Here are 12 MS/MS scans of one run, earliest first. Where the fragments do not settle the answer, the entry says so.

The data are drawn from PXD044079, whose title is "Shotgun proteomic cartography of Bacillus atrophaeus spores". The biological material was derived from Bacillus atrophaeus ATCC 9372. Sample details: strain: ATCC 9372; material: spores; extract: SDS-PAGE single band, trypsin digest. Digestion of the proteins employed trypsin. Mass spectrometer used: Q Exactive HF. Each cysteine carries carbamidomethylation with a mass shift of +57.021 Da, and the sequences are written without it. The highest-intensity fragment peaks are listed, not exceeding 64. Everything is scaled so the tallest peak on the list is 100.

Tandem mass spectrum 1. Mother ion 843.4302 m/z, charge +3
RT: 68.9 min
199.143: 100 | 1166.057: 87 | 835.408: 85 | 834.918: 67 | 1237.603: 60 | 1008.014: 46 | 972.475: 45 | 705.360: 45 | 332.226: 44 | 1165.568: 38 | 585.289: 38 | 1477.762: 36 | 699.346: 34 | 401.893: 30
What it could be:
  VVEGEAGGITQHIGAYQIEEN(+0.98)GKK (0.60)
Precursor neutral mass: 2527.269 Da
Peak assignments:
- b2, 199.143
- y3, 332.226
- b6, 585.289
- y19^2, 1008.014
- y22^2, 1165.568
- y11, 1237.603

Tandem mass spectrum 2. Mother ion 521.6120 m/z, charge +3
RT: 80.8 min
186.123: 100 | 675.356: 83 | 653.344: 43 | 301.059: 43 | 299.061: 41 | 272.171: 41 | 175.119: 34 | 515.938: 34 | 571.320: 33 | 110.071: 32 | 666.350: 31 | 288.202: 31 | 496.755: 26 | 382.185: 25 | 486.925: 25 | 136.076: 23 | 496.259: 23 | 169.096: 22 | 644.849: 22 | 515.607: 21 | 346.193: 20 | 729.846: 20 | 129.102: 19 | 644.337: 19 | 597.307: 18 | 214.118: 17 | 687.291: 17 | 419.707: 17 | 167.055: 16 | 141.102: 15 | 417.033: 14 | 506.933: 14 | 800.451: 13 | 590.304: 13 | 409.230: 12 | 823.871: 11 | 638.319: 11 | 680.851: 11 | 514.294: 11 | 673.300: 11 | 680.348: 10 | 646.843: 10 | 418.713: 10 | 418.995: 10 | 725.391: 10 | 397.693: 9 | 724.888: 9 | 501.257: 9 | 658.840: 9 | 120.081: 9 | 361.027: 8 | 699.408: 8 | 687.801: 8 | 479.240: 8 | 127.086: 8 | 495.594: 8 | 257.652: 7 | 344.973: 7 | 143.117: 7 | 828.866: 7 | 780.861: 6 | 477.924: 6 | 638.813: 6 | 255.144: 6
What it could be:
  NVGILLDTKGPEIR with a calcium ion in place of two protons (+37.947 Da); the site is not settled (0.90)
Protein: Pyruvate kinase (BATR1942_12375, A0ABM5M011) | Organism: Bacillus atrophaeus | Precursor neutral mass: 1561.814 Da
Peak assignments:
- y1, 175.119
- a2, 186.123
- b2, 214.118
- y4^2, 257.652
- y2, 288.202
- b9^2, 496.755
- y4, 514.294
- prec-H2O^3, 515.607
- prec-NH3^3, 515.938
- y5, 571.320
- y10^2, 590.304
- b12^2, 638.319
- y11^2, 646.843
- y12-H2O^2, 666.350
- y12^2, 675.356
- y6, 699.408
- y13^2, 724.888
- y13^2 isotope, 725.391
- y7, 800.451

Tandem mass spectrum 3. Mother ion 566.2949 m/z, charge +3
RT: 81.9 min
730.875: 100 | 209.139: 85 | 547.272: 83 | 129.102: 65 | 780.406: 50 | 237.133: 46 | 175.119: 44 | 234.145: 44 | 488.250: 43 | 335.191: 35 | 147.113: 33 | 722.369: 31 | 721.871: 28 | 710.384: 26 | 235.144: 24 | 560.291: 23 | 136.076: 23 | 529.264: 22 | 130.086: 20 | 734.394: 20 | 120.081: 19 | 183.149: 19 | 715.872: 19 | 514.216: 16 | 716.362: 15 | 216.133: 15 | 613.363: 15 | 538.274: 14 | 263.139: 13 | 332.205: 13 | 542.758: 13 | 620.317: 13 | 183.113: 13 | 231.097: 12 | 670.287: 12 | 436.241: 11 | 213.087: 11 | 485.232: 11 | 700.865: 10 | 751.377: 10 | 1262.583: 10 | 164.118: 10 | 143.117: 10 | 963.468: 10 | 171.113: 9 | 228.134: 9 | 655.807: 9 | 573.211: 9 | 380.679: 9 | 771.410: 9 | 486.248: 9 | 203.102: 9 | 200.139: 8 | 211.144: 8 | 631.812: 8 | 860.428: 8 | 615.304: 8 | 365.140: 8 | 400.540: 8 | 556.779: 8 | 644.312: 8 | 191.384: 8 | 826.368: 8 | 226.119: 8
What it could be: unidentified
Precursor neutral mass: 1695.863 Da

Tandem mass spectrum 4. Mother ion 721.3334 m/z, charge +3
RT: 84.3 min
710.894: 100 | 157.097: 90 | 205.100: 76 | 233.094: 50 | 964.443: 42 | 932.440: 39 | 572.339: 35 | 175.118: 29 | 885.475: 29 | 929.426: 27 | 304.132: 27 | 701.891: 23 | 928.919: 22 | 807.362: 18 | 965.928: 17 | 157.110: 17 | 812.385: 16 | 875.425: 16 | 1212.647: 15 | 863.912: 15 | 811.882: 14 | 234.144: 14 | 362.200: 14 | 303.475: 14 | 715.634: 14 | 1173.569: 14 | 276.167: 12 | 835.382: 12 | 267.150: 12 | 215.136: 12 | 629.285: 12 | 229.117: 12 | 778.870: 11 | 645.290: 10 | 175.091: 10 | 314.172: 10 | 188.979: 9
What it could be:
  TMAM(+15.99)LDRFGMDDSTPIQSK as its M+2 isotope (0.50)
  TMAMLDRFGM(+15.99)DDSTPIQSK as its M+2 isotope (0.40)
Protein: Protein translocase subunit SecA (secA, A0ABM5M1H7) | Organism: Bacillus atrophaeus | Precursor neutral mass: 2160.978 Da (M+2 peak)
Peak assignments, assuming the first:
- a2, 205.100
- b2, 233.094
- y2, 234.144
- b3, 304.132
- y3, 362.200
- y5, 572.339
- b7, 835.382
- y16^2, 928.919
- y16^2 isotope, 929.426
- y17-CH4SO^2, 932.440
- y17^2, 964.443

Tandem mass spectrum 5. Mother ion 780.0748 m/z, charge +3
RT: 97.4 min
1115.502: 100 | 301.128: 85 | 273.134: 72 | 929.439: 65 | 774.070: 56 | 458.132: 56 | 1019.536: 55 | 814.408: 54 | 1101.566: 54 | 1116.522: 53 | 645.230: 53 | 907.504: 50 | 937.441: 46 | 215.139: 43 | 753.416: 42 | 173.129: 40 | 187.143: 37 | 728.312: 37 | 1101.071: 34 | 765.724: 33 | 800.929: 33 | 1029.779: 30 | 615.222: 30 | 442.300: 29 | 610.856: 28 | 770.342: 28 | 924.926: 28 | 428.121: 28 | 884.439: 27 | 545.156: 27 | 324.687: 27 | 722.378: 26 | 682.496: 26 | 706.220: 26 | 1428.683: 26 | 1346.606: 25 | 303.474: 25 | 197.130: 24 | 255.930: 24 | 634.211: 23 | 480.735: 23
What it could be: no reliable match
Precursor neutral mass: 2337.203 Da

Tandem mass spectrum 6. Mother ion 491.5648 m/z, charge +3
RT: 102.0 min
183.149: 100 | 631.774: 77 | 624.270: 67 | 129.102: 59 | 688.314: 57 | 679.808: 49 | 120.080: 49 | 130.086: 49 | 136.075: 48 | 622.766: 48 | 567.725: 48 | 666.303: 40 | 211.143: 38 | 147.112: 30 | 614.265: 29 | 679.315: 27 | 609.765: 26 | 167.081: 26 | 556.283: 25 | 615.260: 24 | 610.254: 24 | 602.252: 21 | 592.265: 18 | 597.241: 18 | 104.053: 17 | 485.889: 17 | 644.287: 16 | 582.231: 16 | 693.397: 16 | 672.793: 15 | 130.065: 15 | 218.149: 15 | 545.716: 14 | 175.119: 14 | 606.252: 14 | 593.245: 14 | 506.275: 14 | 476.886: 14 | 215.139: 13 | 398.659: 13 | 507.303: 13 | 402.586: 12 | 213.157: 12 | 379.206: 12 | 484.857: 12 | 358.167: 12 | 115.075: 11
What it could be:
  PLVSMTEMLNTAK and a calcium ion in place of two protons (+37.947 Da), position not fixed by the fragments (0.40)
Precursor neutral mass: 1471.673 Da
Peak assignments:
- imm. M, 104.053
- y1-H2O, 129.102
- y1-NH3, 130.086
- y1, 147.112
- a2, 183.149
- b2, 211.143
- internal LV, 213.157
- y2, 218.149
- prec-NH3^3, 485.889
- y11-H2O^2, 622.766
- y11^2, 631.774
- y12-H2O^2, 679.315
- y12-NH3^2, 679.808
- y12^2, 688.314

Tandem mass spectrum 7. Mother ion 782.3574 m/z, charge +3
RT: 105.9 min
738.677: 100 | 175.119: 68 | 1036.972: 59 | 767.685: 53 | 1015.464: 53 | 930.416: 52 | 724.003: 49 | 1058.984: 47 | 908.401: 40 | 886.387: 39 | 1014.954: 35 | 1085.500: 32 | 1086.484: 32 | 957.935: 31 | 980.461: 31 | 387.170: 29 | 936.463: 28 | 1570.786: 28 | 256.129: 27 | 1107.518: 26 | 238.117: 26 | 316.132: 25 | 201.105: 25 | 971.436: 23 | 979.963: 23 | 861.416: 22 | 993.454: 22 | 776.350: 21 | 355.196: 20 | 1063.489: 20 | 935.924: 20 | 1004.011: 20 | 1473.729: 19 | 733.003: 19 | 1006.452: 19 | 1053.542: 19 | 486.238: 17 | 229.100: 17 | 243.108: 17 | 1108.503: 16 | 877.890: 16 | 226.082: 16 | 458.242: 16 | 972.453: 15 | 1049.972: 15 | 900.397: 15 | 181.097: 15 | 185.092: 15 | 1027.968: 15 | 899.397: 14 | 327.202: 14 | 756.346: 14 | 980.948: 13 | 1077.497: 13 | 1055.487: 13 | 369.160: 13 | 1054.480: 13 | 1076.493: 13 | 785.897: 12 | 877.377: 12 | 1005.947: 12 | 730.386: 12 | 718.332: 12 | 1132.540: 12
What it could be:
  MPSAVGYQPTLATEMGQLQER with a calcium ion in place of two protons (+37.947 Da) (unlocalised) (0.40)
Precursor neutral mass: 2344.050 Da
Peak assignments:
- y1, 175.119
- a2, 201.105
- b2, 229.100
- internal PSA-H2O, 238.117
- internal PSA, 256.129
- b3, 316.132
- internal PSAV, 355.196
- b4-H2O, 369.160
- b4, 387.170
- a5, 458.242
- b5, 486.238
- y6, 730.386
- y20^3, 738.677
- y13^2, 756.346
- prec-H2O^3, 776.350
- y7, 861.416
- y16^2, 930.416
- y17-NH3^2, 971.436
- y18^2, 1015.464
- y19-H2O^2, 1049.972
- y19^2, 1058.984
- y20^2, 1107.518

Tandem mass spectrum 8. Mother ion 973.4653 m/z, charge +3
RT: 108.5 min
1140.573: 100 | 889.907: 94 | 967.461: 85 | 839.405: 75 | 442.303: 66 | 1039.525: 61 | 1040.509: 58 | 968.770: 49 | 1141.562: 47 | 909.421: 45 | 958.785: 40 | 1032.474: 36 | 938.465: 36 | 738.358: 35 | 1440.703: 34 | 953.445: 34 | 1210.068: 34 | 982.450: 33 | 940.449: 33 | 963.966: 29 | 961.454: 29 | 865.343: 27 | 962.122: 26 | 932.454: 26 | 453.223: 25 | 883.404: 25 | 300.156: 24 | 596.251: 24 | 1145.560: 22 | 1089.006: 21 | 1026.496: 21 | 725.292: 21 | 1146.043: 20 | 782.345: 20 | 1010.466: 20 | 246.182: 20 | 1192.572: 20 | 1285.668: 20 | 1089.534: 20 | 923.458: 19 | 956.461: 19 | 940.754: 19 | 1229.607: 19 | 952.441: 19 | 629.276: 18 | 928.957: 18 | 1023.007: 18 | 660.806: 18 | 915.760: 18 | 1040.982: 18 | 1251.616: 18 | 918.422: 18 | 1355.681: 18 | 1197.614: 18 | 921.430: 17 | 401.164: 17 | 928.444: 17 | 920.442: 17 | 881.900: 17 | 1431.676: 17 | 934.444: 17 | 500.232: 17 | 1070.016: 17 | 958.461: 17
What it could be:
  VGDEVEIIGLQEENSKTTVTGVEMFR with a calcium ion in place of two protons (+37.947 Da); the site is not settled (0.90)
Protein: Elongation factor Tu (tuf, A0ABN3ZL50) | Organism: Bacillus atrophaeus | Precursor neutral mass: 2917.374 Da
Peak assignments:
- b4, 401.164
- y3, 453.223
- b5, 500.232
- b6, 629.276
- y6, 738.358
- y7, 839.405
- y15^2, 883.404
- b16^2, 889.907
- y24^3, 921.430
- y8, 938.465
- b17^2, 940.449
- prec-H2O^3, 967.461
- b18-NH3^2, 982.450
- y18^2, 1032.474
- y9, 1039.525
- b19^2, 1040.509
- y19^2, 1089.006
- y10, 1140.573
- y20^2, 1145.560
- y21^2, 1210.068
- y11-NH3, 1251.616
- y12, 1355.681

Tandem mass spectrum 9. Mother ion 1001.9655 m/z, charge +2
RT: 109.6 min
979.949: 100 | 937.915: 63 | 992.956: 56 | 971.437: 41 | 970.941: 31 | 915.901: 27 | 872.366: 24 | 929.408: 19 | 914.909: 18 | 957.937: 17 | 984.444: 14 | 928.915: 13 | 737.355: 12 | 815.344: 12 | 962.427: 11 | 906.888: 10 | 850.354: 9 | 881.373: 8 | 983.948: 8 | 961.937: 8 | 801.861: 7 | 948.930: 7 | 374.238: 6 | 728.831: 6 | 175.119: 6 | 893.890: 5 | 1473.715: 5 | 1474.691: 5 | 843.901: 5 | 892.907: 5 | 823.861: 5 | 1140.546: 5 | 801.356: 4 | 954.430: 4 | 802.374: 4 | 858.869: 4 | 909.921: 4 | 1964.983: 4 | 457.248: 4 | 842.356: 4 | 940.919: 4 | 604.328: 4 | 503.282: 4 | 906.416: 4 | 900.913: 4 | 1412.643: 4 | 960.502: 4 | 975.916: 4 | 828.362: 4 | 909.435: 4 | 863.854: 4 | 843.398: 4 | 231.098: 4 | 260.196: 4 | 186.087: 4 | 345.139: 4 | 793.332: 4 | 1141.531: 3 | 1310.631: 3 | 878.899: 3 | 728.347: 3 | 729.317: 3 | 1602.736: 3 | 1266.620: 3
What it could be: no confident match
Precursor neutral mass: 2001.916 Da

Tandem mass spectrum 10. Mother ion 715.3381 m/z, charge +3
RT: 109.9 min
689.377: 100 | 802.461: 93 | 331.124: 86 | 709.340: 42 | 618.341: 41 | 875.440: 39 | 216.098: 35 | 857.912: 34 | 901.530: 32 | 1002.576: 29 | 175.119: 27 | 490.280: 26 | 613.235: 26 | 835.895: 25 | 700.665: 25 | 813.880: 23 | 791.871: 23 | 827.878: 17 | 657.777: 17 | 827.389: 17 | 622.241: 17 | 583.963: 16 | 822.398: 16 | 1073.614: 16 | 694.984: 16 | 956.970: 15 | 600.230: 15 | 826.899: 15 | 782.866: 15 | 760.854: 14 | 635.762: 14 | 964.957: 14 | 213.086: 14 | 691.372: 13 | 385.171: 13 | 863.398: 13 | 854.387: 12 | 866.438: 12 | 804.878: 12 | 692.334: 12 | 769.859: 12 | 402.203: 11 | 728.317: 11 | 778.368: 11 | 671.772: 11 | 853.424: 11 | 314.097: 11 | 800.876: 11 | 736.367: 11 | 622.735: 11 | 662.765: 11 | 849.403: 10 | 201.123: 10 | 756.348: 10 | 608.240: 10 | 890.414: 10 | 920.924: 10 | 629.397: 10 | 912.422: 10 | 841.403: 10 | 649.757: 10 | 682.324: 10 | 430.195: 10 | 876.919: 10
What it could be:
  TNDVAGDGTTTATVLAQAMIR and a calcium ion in place of two protons (+37.947 Da), position not fixed by the fragments (0.90)
Protein: Chaperonin GroEL (groEL, A0ABM5LTA9) | Organism: Bacillus atrophaeus | Precursor neutral mass: 2142.992 Da
Peak assignments:
- y1, 175.119
- internal TV, 201.123
- b2, 216.098
- b3-NH3, 314.097
- b3, 331.124
- b4, 430.195
- y4, 490.280
- y5, 618.341
- y6, 689.377
- prec-H2O^3, 709.340
- y7, 802.461
- y16-NH3^2, 813.880
- y16^2, 822.398
- y17-NH3^2, 849.403
- y17^2, 857.912
- y8, 901.530
- y19^2, 964.957
- y9, 1002.576
- y10, 1073.614

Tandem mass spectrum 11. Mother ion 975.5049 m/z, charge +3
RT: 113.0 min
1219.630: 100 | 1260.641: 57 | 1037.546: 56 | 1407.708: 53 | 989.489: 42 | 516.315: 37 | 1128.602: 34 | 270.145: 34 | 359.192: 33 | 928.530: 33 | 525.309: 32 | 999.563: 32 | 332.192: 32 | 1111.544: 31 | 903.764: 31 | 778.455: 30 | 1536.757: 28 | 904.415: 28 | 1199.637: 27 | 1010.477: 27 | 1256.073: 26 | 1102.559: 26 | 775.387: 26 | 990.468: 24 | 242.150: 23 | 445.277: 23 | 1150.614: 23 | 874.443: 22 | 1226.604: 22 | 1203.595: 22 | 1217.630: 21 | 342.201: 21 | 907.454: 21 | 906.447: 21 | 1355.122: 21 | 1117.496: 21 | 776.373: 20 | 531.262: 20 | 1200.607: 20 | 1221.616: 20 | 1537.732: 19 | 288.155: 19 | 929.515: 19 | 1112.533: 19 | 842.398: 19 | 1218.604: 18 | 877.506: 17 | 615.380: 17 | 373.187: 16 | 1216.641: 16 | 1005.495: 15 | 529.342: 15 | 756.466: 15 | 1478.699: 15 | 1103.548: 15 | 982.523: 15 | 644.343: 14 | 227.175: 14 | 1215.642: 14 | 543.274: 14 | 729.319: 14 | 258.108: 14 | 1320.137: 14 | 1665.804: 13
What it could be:
  TSVAIDTILNQKDQDMICVYVAIGQK as its M+1 isotope (0.90)
Matched intensity: 25% | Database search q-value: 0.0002 | Protein: ATP synthase subunit alpha (atpA, A0ABM5M297) | Organism: Bacillus atrophaeus | Precursor neutral mass: 2923.493 Da (M+1 peak) | Residues whose order the peaks leave open: T1-V3, D6-L9, N10-M16, G24-K26
Peak assignments:
- internal AIG, 242.150
- b3-H2O, 270.145
- b3, 288.155
- y3, 332.192
- b4, 359.192
- internal ICV, 373.187
- y4, 445.277
- y5, 516.315
- y6, 615.380
- y7, 778.455
- y8, 877.506
- y17^2, 1005.495
- y9, 1037.546
- y10, 1150.614
- y21^2, 1226.604

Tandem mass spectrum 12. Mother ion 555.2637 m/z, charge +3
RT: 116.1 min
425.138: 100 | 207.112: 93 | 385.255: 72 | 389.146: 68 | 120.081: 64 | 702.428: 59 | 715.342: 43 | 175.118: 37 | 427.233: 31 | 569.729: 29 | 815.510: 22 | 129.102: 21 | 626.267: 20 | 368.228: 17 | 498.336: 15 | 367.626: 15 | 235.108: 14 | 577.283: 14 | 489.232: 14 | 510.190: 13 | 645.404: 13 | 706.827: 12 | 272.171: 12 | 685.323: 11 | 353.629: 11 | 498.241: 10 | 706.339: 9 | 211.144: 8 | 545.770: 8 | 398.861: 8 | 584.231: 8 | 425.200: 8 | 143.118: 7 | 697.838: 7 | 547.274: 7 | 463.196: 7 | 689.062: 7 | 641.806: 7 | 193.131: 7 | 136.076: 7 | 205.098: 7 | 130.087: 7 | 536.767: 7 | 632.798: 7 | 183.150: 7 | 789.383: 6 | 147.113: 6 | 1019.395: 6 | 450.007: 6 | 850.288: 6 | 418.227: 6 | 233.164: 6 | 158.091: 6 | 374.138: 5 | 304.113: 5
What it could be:
  SFFEANDIGFIPLR with a calcium ion in place of two protons (+37.947 Da) (unlocalised) (0.90)
Protein: DegV family protein (BATR1942_03170, A0ABM5LUK0) | Organism: Bacillus atrophaeus | Precursor neutral mass: 1662.769 Da
Peak assignments:
- imm. F, 120.081
- y1-NH3, 158.091
- y1, 175.118
- internal IP-CO, 183.150
- y3^2, 193.131
- internal GF, 205.098
- a2, 207.112
- internal IP, 211.144
- b2, 235.108
- y3-NH3, 368.228
- y3, 385.255
- y4, 498.336
- y10^2, 577.283
- y11-H2O^2, 632.798
- y11^2, 641.806
- y5, 645.404
- y6, 702.428
- y12-H2O^2, 706.339
- y12-NH3^2, 706.827
- y12^2, 715.342
- y7, 815.510